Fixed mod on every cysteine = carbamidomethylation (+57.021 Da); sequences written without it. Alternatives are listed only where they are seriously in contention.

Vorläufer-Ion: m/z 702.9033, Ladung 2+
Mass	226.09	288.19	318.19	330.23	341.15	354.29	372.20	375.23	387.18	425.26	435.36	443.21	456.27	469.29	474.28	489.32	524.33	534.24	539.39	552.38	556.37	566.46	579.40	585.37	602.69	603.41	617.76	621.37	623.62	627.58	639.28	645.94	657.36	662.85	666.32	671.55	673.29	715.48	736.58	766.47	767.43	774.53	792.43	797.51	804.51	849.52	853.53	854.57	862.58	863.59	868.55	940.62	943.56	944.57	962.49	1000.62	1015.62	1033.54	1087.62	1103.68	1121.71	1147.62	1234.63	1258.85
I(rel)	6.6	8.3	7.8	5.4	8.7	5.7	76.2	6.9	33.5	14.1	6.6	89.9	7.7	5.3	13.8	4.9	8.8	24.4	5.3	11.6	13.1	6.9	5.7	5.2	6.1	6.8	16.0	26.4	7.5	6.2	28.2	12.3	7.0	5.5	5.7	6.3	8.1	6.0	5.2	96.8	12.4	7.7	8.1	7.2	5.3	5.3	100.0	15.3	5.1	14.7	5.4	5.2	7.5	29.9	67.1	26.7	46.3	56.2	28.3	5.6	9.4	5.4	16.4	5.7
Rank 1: AVFSFSPLLAPQK
P(correct): 99%
PTMs: none; Theoretical neutral mass: 1403.7813 Da; Share of listed intensity explained: 76%; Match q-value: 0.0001; Neutral mass: 1403.792 Da; Order taken from the database: A1-V2, P7-L8, P11-K13
Interpreted peaks:
318.19 → b3
354.29 → y3-H2O
372.20 → y3
387.18 → b4-H2O
425.26 → y4-H2O
443.21 → y4
524.33 → a5
534.24 → b5-H2O
539.39 → y5-NH3
552.38 → b5
556.37 → y5
617.76 → y11 2+
621.37 → b6-H2O
639.28 → b6
766.47 → y7
767.43 → y7 13C
849.52 → b8
853.53 → y8
854.57 → y8 13C
944.57 → b9-H2O
962.49 → b9
1000.62 → y9
1015.62 → b10-H2O
1033.54 → b10
1087.62 → y10
1234.63 → y11

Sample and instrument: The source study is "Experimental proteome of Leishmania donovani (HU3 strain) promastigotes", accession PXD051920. This sample is of Leishmania donovani origin. Mid-log promastigotes lysed in SDS/urea buffer; S-Trap trypsin digestion or short-run SDS-PAGE in-gel digestion with trypsin or chymotrypsin; C18 desalting; nanoLC (180 min gradient, C18) on LTQ-Orbitrap Velos Pro, top-20 DDA with dynamic exclusion. Sample conditions: strain: HU3; material: promastigote cells; time: mid-logarithmic growth phase; medium: RPMI with 10% fetal bovine serum and hemin. The digestion used trypsin. Tandem mass spectra were obtained on LTQ Orbitrap Velos. Low-resolution MS/MS; allow 0.5 m/z on fragment masses.